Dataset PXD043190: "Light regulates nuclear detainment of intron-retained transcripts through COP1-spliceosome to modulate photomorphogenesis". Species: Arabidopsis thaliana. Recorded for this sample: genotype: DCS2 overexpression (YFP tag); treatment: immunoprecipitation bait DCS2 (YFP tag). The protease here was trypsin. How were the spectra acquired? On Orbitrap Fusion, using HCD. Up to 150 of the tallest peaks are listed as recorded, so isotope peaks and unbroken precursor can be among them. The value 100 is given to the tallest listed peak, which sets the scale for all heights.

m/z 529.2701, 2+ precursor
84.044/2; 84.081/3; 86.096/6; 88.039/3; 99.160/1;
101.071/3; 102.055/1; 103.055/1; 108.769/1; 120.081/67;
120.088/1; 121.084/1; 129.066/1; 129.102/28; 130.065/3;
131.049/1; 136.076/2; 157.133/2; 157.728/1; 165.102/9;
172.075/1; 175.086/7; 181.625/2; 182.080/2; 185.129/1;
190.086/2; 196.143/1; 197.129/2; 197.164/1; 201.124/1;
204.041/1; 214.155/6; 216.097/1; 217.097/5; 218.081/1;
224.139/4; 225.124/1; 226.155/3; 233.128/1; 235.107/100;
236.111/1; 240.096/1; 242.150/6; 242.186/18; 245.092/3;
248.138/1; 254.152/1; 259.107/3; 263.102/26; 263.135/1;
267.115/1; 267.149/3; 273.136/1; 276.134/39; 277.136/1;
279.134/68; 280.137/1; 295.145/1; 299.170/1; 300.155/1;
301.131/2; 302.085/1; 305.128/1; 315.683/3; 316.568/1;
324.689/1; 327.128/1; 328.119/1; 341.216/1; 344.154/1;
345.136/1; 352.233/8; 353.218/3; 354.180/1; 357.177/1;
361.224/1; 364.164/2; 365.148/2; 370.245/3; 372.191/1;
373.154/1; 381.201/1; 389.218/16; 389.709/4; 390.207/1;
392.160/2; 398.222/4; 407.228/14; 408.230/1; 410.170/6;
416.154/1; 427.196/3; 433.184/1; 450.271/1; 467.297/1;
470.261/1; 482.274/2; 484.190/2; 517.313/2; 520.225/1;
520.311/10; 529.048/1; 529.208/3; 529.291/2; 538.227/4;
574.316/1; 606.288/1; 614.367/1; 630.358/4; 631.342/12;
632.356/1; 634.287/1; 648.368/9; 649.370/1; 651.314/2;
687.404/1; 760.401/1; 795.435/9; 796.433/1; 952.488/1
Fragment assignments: 84.04: Q-NH3 immonium; 84.08: K-NH3 immonium; 86.10: L/I immonium; 88.04: a_1; 101.07: Q immonium; 120.08: F immonium; 121.08: F immonium isotope; 136.08: Y immonium; 182.08: y_1; 214.16: int(QL-CO); 226.16: int(KP); 235.11: a_2; 236.11: a_2 isotope; 242.15: int(QL); 242.19: int(LK); 245.09: b_2-H2O; 248.14: int(FQ-CO); 263.10: b_2; 267.15: int(FF-CO); 276.13: int(FQ); 277.14: int(FQ) isotope; 279.13: y_2; 280.14: y_2 isotope; 295.15: int(FF); 324.69: y_5^2+; 370.25: int(QLK); 381.20: b_6-H2O^2+; 389.22: y_3-H2O; 389.71: y_6-NH3^2+; 392.16: b_3-H2O; 398.22: y_6^2+; 407.23: y_3; 408.23: y_3 isotope; 410.17: b_3; 467.30: int(QLKP); 517.31: int(FQLK); 520.31: y_4; 538.23: b_4; 631.34: y_5-NH3; 634.29: b_5-NH3; 648.37: y_5; 649.37: y_5 isotope; 651.31: b_5; 795.44: y_6; 796.43: y_6 isotope
Interpretation: DFFQLKPY
Reliability: confident, 99%
Modifications: none
Chemical formula: C53H72N10O13
Precursor mass error: -2.3 ppm
Share of listed intensity explained: 76%
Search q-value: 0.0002
Measured neutral mass: 1056.526 Da